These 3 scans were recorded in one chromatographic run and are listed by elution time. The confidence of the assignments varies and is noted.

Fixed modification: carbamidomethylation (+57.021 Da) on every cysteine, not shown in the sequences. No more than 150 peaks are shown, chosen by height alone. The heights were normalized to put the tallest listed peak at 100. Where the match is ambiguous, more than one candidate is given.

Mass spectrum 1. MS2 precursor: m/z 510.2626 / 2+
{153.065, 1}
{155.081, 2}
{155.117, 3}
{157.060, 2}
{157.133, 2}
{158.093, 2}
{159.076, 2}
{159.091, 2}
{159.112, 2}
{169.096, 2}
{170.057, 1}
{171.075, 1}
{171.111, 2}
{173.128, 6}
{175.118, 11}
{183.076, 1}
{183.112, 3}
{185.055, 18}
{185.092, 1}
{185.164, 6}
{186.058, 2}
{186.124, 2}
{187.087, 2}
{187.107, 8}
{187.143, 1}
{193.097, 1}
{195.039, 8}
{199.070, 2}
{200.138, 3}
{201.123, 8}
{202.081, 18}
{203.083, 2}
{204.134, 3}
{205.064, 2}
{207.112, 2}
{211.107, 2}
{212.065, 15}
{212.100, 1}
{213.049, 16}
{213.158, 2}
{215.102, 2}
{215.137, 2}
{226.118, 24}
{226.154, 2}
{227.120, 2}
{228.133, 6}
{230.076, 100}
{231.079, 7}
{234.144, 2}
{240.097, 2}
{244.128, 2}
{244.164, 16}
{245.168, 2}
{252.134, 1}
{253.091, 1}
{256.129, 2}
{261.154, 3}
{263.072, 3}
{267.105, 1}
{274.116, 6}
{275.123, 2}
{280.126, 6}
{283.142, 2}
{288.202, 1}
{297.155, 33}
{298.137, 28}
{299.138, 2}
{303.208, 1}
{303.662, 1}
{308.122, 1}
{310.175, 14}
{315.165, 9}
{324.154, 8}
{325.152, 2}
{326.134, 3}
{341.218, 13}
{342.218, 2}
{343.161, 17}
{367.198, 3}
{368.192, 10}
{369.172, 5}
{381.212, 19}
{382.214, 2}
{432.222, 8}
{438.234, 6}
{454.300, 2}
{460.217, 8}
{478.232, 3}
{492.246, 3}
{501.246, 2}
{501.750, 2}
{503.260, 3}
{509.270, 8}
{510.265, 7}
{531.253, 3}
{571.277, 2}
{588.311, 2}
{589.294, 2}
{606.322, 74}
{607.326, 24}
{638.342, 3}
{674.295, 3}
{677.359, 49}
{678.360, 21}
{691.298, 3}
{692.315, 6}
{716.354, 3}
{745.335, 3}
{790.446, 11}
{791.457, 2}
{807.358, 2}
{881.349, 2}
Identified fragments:
m/z 310.18: y2 +YK
m/z 381.21: y3 +A
m/z 606.32: y5 +PQ
m/z 303.66: y5(2+)
m/z 677.36: y6 +A
m/z 790.45: y7 +I
m/z 230.08: b2 +DN
m/z 343.16: b3 +I
m/z 492.25: y4-17
m/z 589.29: y5-17
m/z 212.07: b2-18
m/z 213.05: b2-17
m/z 325.15: b3-18
m/z 326.13: b3-17
m/z 202.08: a2
m/z 315.17: a3
m/z 501.75: precursor-17(2+)
m/z 169.10: int. AP
m/z 200.14: int. NI-28
m/z 226.12: int. PQ
m/z 228.13: int. NI
m/z 297.16: int. APQ
m/z 368.19: int. APQA
m/z 460.22: int. PQAY
m/z 203.08: a2 M+1
m/z 227.12: int. PQ M+1
m/z 231.08: b2 M+1
m/z 382.21: y3 M+1
m/z 607.33: y5 M+1
m/z 678.36: y6 M+1
Rank 1: DNIAPQAYK
Est. probability: 0.75
Other possibilities: none in contention
Measured neutral mass: 1018.511 Da

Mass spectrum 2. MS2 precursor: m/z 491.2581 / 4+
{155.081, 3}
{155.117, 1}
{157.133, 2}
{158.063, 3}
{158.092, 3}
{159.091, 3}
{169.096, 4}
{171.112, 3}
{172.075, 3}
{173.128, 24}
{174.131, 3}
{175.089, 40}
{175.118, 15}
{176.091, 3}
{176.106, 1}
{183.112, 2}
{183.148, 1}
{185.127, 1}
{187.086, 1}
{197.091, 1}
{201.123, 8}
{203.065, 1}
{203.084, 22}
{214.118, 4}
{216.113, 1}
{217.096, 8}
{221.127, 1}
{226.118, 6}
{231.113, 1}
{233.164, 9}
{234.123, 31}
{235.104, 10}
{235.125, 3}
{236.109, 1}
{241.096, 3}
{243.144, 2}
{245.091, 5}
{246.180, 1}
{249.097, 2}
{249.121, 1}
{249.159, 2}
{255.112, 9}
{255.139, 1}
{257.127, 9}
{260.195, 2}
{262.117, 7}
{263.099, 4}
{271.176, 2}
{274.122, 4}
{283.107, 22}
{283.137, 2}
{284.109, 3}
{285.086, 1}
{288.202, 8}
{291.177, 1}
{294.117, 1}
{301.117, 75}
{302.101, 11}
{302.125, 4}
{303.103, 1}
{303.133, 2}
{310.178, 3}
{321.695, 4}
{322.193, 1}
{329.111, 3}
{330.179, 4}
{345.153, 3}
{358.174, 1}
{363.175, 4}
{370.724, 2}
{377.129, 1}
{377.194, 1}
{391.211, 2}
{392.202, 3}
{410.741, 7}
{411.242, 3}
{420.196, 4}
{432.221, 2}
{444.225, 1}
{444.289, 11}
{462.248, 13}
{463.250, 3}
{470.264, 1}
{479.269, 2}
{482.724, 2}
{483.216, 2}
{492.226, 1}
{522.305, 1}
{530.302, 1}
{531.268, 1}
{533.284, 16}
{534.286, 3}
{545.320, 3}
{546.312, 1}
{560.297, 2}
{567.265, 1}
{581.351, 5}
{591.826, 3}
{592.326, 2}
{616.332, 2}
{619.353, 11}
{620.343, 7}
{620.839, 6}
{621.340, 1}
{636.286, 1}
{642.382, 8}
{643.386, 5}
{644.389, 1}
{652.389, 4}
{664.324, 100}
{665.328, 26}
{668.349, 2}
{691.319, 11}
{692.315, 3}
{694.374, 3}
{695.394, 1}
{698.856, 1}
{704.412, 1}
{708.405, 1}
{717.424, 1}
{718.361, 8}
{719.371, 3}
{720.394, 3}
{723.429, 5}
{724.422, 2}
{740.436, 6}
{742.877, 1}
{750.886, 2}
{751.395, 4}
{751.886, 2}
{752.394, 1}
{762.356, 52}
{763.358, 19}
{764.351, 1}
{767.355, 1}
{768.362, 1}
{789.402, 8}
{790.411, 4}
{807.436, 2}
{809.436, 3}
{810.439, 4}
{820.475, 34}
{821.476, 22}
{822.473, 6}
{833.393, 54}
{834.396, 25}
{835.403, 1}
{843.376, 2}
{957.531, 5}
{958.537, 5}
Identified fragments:
m/z 175.12: y1 +R
m/z 288.20: y2 +L
m/z 444.29: y4 +GV
m/z 581.35: y5 +H
m/z 291.18: y5(2+)
m/z 652.39: y6 +A
m/z 723.43: y7 +A
m/z 820.48: y8 +P
m/z 410.74: y8(2+)
m/z 957.53: y9 +H
m/z 479.27: y9(2+)
m/z 591.83: y11(2+) +PQ
m/z 620.34: y12(2+) +G
m/z 750.89: y14(2+) +NF
m/z 262.12: b2 +NF
m/z 158.09: y1-17
m/z 271.18: y2-17
m/z 245.09: b2-17
m/z 345.15: b3-18
m/z 444.23: b4-18
m/z 762.36: b7-18
m/z 234.12: a2
m/z 283.14: int. GPQ
m/z 363.18: int. PQH
m/z 377.19: int. HPAA
m/z 420.20: int. GPQH
m/z 531.27: int. PQHPA
m/z 533.28: int. PAAHGV
m/z 235.13: a2 M+1
m/z 411.24: y8(2+) M+1
m/z 534.29: int. PAAHGV M+1
m/z 592.33: y11(2+) M+1
m/z 620.84: y12(2+) M+1
m/z 621.34: y12(2+) M+2
m/z 763.36: b7-18 M+1
m/z 821.48: y8 M+1
m/z 822.47: y8 M+2
m/z 958.54: y9 M+1
Rank 1: NFTVNFGPQHPAAHGVLR
Est. probability: 0.99
Other possibilities: none in contention
Measured neutral mass: 1961.003 Da
Order taken from the database: N1-F2, T3-V4, N5-F6, P8-Q9, G15-V16

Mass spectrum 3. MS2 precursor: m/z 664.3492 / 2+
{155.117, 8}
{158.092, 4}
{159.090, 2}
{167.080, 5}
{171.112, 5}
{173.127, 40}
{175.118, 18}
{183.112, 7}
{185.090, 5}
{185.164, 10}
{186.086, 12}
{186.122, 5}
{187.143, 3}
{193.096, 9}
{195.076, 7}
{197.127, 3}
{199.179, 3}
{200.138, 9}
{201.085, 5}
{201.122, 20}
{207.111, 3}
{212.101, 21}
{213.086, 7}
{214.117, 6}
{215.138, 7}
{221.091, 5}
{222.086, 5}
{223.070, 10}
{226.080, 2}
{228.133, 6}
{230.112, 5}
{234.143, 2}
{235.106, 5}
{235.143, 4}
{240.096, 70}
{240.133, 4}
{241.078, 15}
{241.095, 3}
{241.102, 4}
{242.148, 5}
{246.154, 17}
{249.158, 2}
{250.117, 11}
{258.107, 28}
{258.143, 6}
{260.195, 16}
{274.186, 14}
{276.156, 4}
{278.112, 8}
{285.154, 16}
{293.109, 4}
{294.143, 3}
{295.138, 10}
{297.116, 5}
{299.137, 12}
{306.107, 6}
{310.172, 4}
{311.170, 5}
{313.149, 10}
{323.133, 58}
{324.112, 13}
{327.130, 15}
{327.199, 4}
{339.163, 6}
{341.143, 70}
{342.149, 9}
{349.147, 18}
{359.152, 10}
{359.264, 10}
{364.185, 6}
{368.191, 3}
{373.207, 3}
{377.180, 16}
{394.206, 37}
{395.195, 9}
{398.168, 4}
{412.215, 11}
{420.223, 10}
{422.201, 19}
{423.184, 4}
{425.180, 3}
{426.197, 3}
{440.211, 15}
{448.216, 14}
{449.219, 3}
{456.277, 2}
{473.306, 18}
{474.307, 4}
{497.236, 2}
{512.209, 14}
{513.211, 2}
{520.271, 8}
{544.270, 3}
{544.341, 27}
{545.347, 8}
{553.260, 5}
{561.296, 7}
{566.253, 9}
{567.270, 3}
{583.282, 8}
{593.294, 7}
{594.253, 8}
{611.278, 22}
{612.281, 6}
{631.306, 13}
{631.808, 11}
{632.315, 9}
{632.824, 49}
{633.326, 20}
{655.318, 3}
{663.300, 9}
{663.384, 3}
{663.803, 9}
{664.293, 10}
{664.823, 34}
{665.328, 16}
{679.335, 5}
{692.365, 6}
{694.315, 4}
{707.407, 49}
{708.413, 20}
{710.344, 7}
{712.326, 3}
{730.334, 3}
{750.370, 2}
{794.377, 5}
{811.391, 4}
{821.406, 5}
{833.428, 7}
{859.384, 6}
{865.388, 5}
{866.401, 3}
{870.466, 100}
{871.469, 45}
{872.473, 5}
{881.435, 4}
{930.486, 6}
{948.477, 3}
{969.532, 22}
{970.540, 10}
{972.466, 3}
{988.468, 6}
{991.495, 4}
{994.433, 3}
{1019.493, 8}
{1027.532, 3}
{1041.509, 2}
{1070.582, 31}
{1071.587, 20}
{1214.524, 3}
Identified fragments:
m/z 260.20: y2 +LK
m/z 359.26: y3 +V
m/z 473.31: y4 +N
m/z 544.34: y5 +A
m/z 707.41: y6 +Y
m/z 870.47: y7 +Y
m/z 969.53: y8 +V
m/z 1070.58: y9 +T
m/z 258.11: b2 +EQ
m/z 359.15: b3 +T
m/z 456.28: y4-17
m/z 240.10: b2-18
m/z 241.08: b2-17
m/z 341.14: b3-18
m/z 440.21: b4-18
m/z 230.11: a2
m/z 285.15: int. ANV
m/z 327.20: int. NVL
m/z 349.15: int. YAN
m/z 364.19: int. TVY
m/z 398.17: int. YYA
m/z 426.20: int. VYY
m/z 448.22: int. YANV
m/z 497.24: int. VYYA
m/z 512.21: int. YYAN
m/z 342.15: b3-18 M+1
m/z 449.22: int. YANV M+1
m/z 474.31: y4 M+1
m/z 513.21: int. YYAN M+1
m/z 545.35: y5 M+1
m/z 708.41: y6 M+1
m/z 871.47: y7 M+1
m/z 872.47: y7 M+2
m/z 970.54: y8 M+1
m/z 1071.59: y9 M+1
Rank 1: EQTVYYANVLK
Est. probability: 0.99
Other possibilities: none in contention
Measured neutral mass: 1326.684 Da
Order taken from the database: E1-Q2, L10-K11

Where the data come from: The protease here was trypsin. Spectrometer: Q Exactive.